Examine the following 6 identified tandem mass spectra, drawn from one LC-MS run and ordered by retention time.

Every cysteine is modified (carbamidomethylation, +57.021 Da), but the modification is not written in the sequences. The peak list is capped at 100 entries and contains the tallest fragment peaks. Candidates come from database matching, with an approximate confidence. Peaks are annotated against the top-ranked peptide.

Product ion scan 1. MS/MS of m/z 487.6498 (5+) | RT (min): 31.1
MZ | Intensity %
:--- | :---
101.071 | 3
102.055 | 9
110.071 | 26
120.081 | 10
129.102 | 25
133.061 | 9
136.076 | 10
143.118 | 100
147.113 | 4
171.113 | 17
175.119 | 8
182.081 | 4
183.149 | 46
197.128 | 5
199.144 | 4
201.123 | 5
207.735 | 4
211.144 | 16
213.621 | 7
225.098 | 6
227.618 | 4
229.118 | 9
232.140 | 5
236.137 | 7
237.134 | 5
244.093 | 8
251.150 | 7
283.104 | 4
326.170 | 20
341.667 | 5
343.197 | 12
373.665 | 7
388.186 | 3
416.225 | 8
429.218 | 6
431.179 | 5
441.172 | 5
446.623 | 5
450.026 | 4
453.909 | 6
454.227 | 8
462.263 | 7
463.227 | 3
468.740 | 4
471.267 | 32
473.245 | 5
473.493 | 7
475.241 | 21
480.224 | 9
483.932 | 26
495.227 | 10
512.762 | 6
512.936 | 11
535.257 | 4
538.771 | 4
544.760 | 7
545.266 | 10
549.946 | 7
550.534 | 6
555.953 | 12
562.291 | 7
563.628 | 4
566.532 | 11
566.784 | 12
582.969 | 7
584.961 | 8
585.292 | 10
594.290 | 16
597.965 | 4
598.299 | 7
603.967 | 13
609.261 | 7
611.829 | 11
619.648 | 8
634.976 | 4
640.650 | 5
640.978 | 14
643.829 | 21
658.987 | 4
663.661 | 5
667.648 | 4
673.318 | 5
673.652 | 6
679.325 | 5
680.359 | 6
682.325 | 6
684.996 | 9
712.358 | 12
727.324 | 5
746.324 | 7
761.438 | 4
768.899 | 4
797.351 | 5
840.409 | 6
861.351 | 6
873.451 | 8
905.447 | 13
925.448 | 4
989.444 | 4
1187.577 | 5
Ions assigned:
* 175.12 = y1 +R
* 232.14 = y2 +G
* 480.22 = y4 +TM(+15.99)
* 609.26 = y5 +E
* 746.32 = y6 +H
* 373.67 = y6^2+
* 861.35 = y7 +D
* 431.18 = y7^2+
* 989.44 = y8 +K
* 495.23 = y8^2+
* 544.76 = y9^2+ +V
* 1187.58 = y10 +V
* 594.29 = y10^2+
* 643.83 = y11^2+ +V
* 712.36 = y12^2+ +H
* 475.24 = y12^3+
* 768.90 = y13^2+ +L
* 512.94 = y13^3+
* 555.95 = y14^3+ +E
* 584.96 = y15^3+ +S
* 905.45 = y16^2+ +G
* 603.97 = y16^3+
* 685.00 = y18^3+ +DQ
* 171.11 = b2 +GI
* 416.23 = y4-CH4SO
* 545.27 = y5-CH4SO
* 682.33 = y6-CH4SO
* 341.67 = y6-CH4SO^2+
* 797.35 = y7-CH4SO
* 925.45 = y8-CH4SO
* 463.23 = y8-CH4SO^2+
* 512.76 = y9-CH4SO^2+
* 562.29 = y10-CH4SO^2+
* 585.29 = y10-H2O^2+
* 611.83 = y11-CH4SO^2+
* 680.36 = y12-CH4SO^2+
* 873.45 = y16-CH4SO^2+
* 143.12 = a2
* 326.17 = internal PLD
* 343.20 = internal VKD
* 454.23 = internal PLDQ
* 101.07 = immonium Q
* 102.06 = immonium E
* 110.07 = immonium H
What it could be:
1. GIPLDQGSELHVVVKDHETM(+15.99)GR at M+1 (very high, 99%)
Backbone bonds with an ion: 17 of 21 | Taxon: Homo sapiens | Observed mass: 2433.213 Da (M+1 peak) | Order not fixed by the main ion series: G1-I2, P3-L4, D5-Q6, T19-M20

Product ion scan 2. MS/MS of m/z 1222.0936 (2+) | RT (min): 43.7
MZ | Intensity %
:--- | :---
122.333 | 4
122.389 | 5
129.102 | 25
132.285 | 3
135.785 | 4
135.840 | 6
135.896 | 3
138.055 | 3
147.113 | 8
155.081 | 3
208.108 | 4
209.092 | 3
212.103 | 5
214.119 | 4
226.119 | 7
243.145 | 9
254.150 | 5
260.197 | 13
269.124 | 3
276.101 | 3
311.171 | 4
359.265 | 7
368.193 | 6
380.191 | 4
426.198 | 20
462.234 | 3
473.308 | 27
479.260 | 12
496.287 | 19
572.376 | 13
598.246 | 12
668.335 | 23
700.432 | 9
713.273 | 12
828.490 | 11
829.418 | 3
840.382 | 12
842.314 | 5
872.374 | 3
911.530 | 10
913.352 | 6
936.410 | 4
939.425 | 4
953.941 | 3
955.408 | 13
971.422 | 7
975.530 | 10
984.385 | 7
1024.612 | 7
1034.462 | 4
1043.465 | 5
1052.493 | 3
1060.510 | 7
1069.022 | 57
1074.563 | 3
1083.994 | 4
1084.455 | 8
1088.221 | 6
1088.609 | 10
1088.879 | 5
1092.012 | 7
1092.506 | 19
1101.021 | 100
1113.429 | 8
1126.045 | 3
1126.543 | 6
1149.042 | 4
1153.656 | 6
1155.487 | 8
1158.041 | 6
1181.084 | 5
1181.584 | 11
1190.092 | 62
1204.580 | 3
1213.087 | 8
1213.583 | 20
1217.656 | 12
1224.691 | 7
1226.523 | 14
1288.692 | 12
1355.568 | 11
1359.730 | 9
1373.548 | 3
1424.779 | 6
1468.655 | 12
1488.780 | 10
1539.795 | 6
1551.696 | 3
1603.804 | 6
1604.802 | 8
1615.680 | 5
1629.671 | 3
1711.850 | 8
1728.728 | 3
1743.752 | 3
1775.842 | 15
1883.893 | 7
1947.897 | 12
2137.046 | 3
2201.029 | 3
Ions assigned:
* 147.11 = y1 +K
* 260.20 = y2 +L
* 359.27 = y3 +V
* 473.31 = y4 +N
* 572.38 = y5 +V
* 700.43 = y6 +Q
* 828.49 = y7 +Q
* 975.53 = y8 +M(+15.99)
* 1088.61 = y9 +L
* 1217.66 = y10 +E
* 1288.69 = y11 +A
* 1359.73 = y12 +A
* 1488.78 = y13 +E
* 1603.80 = y14 +D
* 1775.84 = y16 +GD
* 1947.90 = y18 +GN(+0.98)
* 1052.49 = y20^2+ +GV
* 2201.03 = y21 +P
* 1101.02 = y21^2+
* 1158.04 = y22^2+ +N
* 243.15 = b2 +KN
* 496.29 = b5 +PGV
* 668.34 = b7 +GN(+0.98)
* 840.38 = b9 +GD
* 955.41 = b10 +D
* 1084.46 = b11 +E
* 1155.49 = b12 +A
* 1226.52 = b13 +A
* 1355.57 = b14 +E
* 1468.66 = b15 +L
* 1615.68 = b16 +M(+15.99)
* 1743.75 = b17 +Q
* 872.37 = b17^2+
* 936.41 = b18^2+ +Q
* 1092.51 = b21^2+ +VNV
* 1149.04 = b22^2+ +L
* 129.10 = y1-H2O
* 911.53 = y8-CH4SO
* 1024.61 = y9-CH4SO
* 1153.66 = y10-CH4SO
* 1224.69 = y11-CH4SO
* 1424.78 = y13-CH4SO
* 1539.80 = y14-CH4SO
* 1711.85 = y16-CH4SO
* 1883.89 = y18-CH4SO
* 2137.05 = y21-CH4SO
* 1069.02 = y21-CH4SO^2+
* 1092.01 = y21-H2O^2+
* 1126.05 = y22-CH4SO^2+
* 226.12 = b2-NH3
* 380.19 = b4-NH3
* 479.26 = b5-NH3
* 1551.70 = b16-CH4SO
* 1034.46 = b20-NH3^2+
* 1083.99 = b21-NH3^2+
* 1190.09 = p-CH4SO^2+
* 1213.09 = p-H2O^2+
* 1213.58 = p-NH3^2+
* 155.08 = internal PG
* 212.10 = internal NP
* 214.12 = internal VN
* 254.15 = internal PGV
* 269.12 = internal NPG
* 276.10 = internal M(+15.99)Q
* 311.17 = internal PGVG
* 368.19 = internal NPGV
* 426.20 = internal PGVGN(+0.98)
* 1126.54 = y22-CH4SO^2+ M+1
* 1604.80 = y14 M+1
What it could be:
1. KNPGVGN(+0.98)GDDEAAELM(+15.99)QQVNVLK (very high, 98%)
Error: +1.2 ppm | Backbone bonds with an ion: 19 of 22 | Taxon: Homo sapiens | Observed mass: 2442.173 Da | Order not fixed by the main ion series: G4-V5, G6-N7, G8-D9

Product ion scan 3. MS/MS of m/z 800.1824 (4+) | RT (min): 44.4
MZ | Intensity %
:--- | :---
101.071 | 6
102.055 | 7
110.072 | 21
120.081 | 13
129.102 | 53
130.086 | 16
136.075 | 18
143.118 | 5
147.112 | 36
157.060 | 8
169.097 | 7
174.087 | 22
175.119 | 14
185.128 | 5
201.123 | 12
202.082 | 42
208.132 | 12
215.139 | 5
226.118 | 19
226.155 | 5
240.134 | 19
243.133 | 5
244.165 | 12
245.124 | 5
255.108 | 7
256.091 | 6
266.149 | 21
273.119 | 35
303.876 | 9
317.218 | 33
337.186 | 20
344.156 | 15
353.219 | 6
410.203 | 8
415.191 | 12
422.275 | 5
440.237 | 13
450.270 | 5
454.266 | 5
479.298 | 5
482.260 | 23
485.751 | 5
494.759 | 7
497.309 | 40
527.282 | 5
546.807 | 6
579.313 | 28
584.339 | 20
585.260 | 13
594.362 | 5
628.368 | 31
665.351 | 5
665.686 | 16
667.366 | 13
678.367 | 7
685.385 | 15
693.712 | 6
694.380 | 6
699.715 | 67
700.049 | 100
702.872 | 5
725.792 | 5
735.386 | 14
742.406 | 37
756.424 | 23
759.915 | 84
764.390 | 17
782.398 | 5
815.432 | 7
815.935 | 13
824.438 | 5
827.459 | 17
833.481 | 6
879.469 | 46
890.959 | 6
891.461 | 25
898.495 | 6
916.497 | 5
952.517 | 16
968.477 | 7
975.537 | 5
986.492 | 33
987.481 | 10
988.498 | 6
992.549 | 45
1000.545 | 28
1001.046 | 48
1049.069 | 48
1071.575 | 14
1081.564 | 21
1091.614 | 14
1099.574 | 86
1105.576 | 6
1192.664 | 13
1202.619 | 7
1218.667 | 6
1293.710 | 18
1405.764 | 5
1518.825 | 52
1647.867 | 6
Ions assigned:
* 147.11 = y1 +K
* 317.22 = y3 +GI
* 628.37 = y6 +PVD
* 742.41 = y7 +N
* 879.47 = y8 +H
* 440.24 = y8^2+
* 992.55 = y9 +I
* 1091.61 = y10 +V
* 1192.66 = y11 +T
* 1293.71 = y12 +T
* 1518.83 = y14 +PQ
* 759.92 = y14^2+
* 1647.87 = y15 +E
* 824.44 = y15^2+
* 916.50 = y17^2+ +AL
* 1000.55 = y19^2+ +PA
* 667.37 = y19^3+
* 1049.07 = y20^2+ +P
* 699.72 = y20^3+
* 202.08 = b2 +NS
* 273.12 = b3 +A
* 344.16 = b4 +A
* 415.19 = b5 +A
* 986.49 = b11
* 1099.57 = b12 +L
* 129.10 = y1-H2O
* 130.09 = y1-NH3
* 702.87 = y13-NH3^2+
* 815.43 = y15-H2O^2+
* 255.11 = b3-H2O
* 256.09 = b3-NH3
* 585.26 = b7-H2O
* 968.48 = b11-H2O
* 1081.56 = b12-H2O
* 174.09 = a2
* 245.12 = a3
* 1071.58 = a12
* 169.10 = internal PA
* 185.13 = internal AL
* 201.12 = internal TV
* 215.14 = internal TL
* 226.12 = internal PQ
* 226.16 = internal PK
* 240.13 = internal PAA
* 243.13 = internal LE
* 266.15 = internal PPA
* 337.19 = internal PPAA
* 353.22 = internal PAAL
* 450.27 = internal PPAAL
* 482.26 = internal PAALE
* 497.31 = internal PKGTL
* 527.28 = internal PQTTV
* 579.31 = internal PPAALE
* 594.36 = internal PKGTLP
* 101.07 = immonium Q
* 102.06 = immonium E
* 110.07 = immonium H
* 700.05 = y20^3+ M+1
* 815.94 = y15-H2O^2+ M+1
* 1001.05 = y19^2+ M+1
What it could be:
1. NSAAATSPKGTLPPAALEPQTTVIHNPVDGIK at M+2 (very high, 99%)
Backbone bonds with an ion: 19 of 31 | Taxon: Homo sapiens | Observed mass: 3196.700 Da (M+2 peak) | Order not fixed by the main ion series: N1-S2, T6-T11, P14-A15, A16-L17, P19-Q20, P27-D29, G30-I31

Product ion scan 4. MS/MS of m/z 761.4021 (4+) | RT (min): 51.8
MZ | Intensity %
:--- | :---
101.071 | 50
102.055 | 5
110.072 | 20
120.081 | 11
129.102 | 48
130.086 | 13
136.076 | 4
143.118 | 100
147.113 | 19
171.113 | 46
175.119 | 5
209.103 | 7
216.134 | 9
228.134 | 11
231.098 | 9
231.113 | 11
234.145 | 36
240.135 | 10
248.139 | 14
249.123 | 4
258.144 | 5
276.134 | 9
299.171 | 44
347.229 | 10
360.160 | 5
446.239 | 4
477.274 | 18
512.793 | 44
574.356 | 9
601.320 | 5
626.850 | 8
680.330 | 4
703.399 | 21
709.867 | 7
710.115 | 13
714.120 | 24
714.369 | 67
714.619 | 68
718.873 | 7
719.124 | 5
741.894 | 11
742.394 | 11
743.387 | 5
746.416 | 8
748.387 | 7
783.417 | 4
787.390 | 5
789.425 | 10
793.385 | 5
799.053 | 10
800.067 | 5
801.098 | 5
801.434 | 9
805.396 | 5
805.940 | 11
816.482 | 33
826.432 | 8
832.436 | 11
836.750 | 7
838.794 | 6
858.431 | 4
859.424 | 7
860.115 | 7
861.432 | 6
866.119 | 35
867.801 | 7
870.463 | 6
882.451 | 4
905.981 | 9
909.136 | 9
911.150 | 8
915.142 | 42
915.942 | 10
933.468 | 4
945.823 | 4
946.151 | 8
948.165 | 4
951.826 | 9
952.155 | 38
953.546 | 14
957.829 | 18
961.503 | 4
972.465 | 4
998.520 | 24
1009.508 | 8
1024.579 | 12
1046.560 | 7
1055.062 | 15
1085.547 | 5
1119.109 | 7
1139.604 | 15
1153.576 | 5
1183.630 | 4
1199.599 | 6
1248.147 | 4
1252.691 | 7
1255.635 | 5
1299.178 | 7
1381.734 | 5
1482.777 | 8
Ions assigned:
* 147.11 = y1 +K
* 234.15 = y2 +S
* 347.23 = y3 +L
* 574.36 = y5 +NL
* 703.40 = y6 +E
* 816.48 = y7 +L
* 953.55 = y8 +H
* 477.27 = y8^2+
* 1024.58 = y9 +A
* 512.79 = y9^2+
* 1139.60 = y10 +D
* 1252.69 = y11 +L
* 626.85 = y11^2+
* 1381.73 = y12 +E
* 1482.78 = y13 +T
* 741.89 = y13^2+
* 805.94 = y14^2+ +K
* 870.46 = y15^2+ +E
* 905.98 = y16^2+ +A
* 998.52 = y18^2+ +GQ
* 1055.06 = y19^2+ +L
* 1119.11 = y20^2+ +K
* 746.42 = y20^3+
* 1183.63 = y21^2+ +E
* 789.43 = y21^3+
* 1248.15 = y22^2+ +E
* 832.44 = y22^3+
* 866.12 = y23^3+ +T
* 915.14 = y24^3+ +F
* 957.83 = y25^3+ +Q
* 743.39 = y26^4+ +V
* 171.11 = b2 +AV
* 299.17 = b3 +Q
* 446.24 = b4 +F
* 933.47 = b8
* 1046.56 = b9 +L
* 1009.51 = b18^2+
* 861.43 = b23^3+
* 129.10 = y1-H2O
* 130.09 = y1-NH3
* 216.13 = y2-H2O
* 961.50 = y17-NH3^2+
* 143.12 = a2
* 209.10 = internal AH
* 228.13 = internal VQ
* 231.10 = internal TE
* 231.11 = internal FT-H2O
* 240.14 = internal EK-H2O
* 248.14 = internal QF-CO
* 249.12 = internal FT
* 258.14 = internal EK
* 276.13 = internal QF
* 101.07 = immonium Q
* 102.06 = immonium E
* 110.07 = immonium H
* 120.08 = immonium F
* 742.39 = y13^2+ M+1
What it could be:
1. AVQFTEEKLGQAEKTELDAHLENLLSK at M+1 (very high, 99%)
Backbone bonds with an ion: 25 of 26 | Taxon: Homo sapiens | Observed mass: 3041.579 Da (M+1 peak) | Order not fixed by the main ion series: G10-Q11

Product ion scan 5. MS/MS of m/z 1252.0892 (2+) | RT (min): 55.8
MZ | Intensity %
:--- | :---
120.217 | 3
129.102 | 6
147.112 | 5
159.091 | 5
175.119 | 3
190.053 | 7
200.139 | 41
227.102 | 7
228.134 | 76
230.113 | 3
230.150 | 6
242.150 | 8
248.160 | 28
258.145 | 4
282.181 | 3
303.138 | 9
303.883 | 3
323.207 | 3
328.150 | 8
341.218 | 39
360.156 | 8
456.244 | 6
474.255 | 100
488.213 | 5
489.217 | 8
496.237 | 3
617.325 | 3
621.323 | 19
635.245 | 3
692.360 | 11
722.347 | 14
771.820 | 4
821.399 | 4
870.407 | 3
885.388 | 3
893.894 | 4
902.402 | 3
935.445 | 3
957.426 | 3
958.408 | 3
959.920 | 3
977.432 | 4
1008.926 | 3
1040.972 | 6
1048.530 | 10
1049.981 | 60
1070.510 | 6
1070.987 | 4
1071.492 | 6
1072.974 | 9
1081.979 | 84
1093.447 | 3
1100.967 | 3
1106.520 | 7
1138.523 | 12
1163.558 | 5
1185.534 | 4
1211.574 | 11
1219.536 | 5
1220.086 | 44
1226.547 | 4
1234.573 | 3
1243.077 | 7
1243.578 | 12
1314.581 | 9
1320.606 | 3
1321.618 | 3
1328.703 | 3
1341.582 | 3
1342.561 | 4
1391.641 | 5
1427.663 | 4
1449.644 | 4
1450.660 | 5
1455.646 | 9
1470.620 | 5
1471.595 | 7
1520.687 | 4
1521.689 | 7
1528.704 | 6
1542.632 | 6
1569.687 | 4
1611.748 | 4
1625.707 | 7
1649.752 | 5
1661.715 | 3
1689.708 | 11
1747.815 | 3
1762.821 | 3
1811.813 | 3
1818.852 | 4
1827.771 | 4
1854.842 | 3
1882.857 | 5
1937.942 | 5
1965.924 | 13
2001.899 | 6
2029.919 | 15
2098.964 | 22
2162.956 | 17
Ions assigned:
* 147.11 = y1 +K
* 248.16 = y2 +T
* 474.26 = y4 +PE
* 621.32 = y5 +F
* 692.36 = y6 +A
* 821.40 = y7 +E
* 935.45 = y8 +N
* 1048.53 = y9 +L
* 1163.56 = y10 +D
* 1314.58 = y11 +E(+21.98)
* 1427.66 = y12 +I
* 1528.70 = y13 +T
* 902.40 = y15^2+ +QM(+15.99)
* 959.92 = y16^2+ +D
* 2162.96 = y18 +PF
* 1081.98 = y18^2+
* 1138.52 = y19^2+ +I
* 228.13 = b2 +NL
* 341.22 = b3 +I
* 1455.65 = b12
* 1811.81 = b15 +LNE
* 1882.86 = b16 +A
* 2029.92 = b17 +F
* 129.10 = y1-H2O
* 230.15 = y2-H2O
* 456.24 = y4-H2O
* 1611.75 = y14-CH4SO
* 870.41 = y15-CH4SO^2+
* 893.89 = y15-NH3^2+
* 2001.90 = y17-CH4SO
* 2098.96 = y18-CH4SO
* 1049.98 = y18-CH4SO^2+
* 1072.97 = y18-H2O^2+
* 1106.52 = y19-CH4SO^2+
* 323.21 = b3-H2O
* 1391.64 = b12-CH4SO
* 1747.82 = b15-CH4SO
* 1818.85 = b16-CH4SO
* 1965.92 = b17-CH4SO
* 200.14 = a2
* 1854.84 = a16
* 1220.09 = p-CH4SO^2+
* 1243.08 = p-H2O^2+
* 1243.58 = p-NH3^2+
* 227.10 = internal PE
* 328.15 = internal PET
* 360.16 = internal PFD
* 488.21 = internal PFDQ
* 635.25 = internal PFDQM(+15.99)
What it could be:
1. NLIPFDQM(+15.99)TIEDLNEAFPETK with a sodium ion in place of a proton (+21.982 Da); the site is not settled (high, 90%)
Taxon: Homo sapiens | Observed mass: 2502.164 Da

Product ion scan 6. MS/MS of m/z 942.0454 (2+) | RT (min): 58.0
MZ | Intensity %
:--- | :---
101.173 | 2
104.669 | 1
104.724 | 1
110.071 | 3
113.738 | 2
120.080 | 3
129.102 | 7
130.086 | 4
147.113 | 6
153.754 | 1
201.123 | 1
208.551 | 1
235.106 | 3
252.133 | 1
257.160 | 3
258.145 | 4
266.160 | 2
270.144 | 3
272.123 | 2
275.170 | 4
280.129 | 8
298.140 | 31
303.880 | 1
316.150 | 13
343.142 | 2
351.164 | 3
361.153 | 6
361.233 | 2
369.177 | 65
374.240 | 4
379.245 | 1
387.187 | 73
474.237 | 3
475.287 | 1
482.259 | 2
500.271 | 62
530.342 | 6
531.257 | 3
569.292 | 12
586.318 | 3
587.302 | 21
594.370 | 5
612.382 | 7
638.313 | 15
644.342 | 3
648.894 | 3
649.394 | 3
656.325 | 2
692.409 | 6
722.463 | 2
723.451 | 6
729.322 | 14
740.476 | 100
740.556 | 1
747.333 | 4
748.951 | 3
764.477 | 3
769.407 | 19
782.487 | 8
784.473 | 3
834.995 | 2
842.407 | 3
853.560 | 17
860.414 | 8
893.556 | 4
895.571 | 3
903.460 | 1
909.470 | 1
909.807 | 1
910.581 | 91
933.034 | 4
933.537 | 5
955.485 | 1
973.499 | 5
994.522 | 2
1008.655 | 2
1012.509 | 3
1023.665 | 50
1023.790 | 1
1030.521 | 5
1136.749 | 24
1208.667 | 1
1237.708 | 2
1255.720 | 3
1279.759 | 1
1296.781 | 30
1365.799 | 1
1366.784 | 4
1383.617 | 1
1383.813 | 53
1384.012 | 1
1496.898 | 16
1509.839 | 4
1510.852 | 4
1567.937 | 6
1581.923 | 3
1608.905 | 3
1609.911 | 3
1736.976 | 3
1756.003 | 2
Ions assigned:
* 147.11 = y1 +K
* 275.17 = y2 +Q
* 374.24 = y3 +V
* 530.34 = y4 +R
* 740.48 = y6 +PL
* 853.56 = y7 +L
* 910.58 = y8 +G
* 1023.67 = y9 +L
* 1136.75 = y10 +L
* 1296.78 = y11 +C
* 648.89 = y11^2+
* 1383.81 = y12 +S
* 692.41 = y12^2+
* 1496.90 = y13 +L
* 748.95 = y13^2+
* 1567.94 = y14 +A
* 784.47 = y14^2+
* 835.00 = y15^2+ +T
* 1756.00 = y16 +S
* 316.15 = b3 +(+27.99)-VST
* 387.19 = b4 +A
* 500.27 = b5 +L
* 587.30 = b6 +S
* 747.33 = b7 +C
* 860.41 = b8 +L
* 973.50 = b9 +L
* 1030.52 = b10 +G
* 1509.84 = b14
* 1608.91 = b15 +V
* 1736.98 = b16 +Q
* 129.10 = y1-H2O
* 130.09 = y1-NH3
* 257.16 = y2-H2O
* 258.15 = y2-NH3
* 723.45 = y6-NH3
* 893.56 = y8-NH3
* 1279.76 = y11-NH3
* 1365.80 = y12-H2O
* 1366.78 = y12-NH3
* 298.14 = b3-H2O
* 369.18 = b4-H2O
* 482.26 = b5-H2O
* 569.29 = b6-H2O
* 729.32 = b7-H2O
* 842.41 = b8-H2O
* 955.49 = b9-H2O
* 1012.51 = b10-H2O
* 933.03 = p-H2O^2+
* 201.12 = internal LS
* 343.14 = internal LSC-H2O
* 361.15 = internal LSC
* 474.24 = internal LSCL
* 594.37 = internal PLRVQ
* 649.39 = y11^2+ M+1
* 933.54 = p-H2O^2+ M+1
* 1510.85 = b14 M+1
* 1609.91 = b15 M+1
What it could be:
1. (+27.99)-VSTALSCLLGLPLRVQK (high, 90%)
Error: +2.8 ppm | Backbone bonds with an ion: 15 of 16 | Taxon: Homo sapiens | Observed mass: 1882.076 Da | Order not fixed by the main ion series: P12-L13

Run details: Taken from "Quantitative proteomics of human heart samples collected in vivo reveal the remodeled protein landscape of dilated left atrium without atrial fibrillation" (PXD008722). Sample from Homo sapiens. Deep label-free proteomics of cardiac biopsies taken during mitral valve surgery from patients with mitral valve regurgitation and dilated left atrium but no atrial fibrillation, comparing right atrium, left atrium and left ventricle. These runs cover only right atrial biopsies from three individuals, each pre-fractionated into 12 high-pH fractions. Sample conditions: material: right atrium biopsy; clinical group: mitral valve regurgitation; fraction: 8. Protein cleavage by trypsin. Instrument and fragmentation method: Q Exactive, HCD.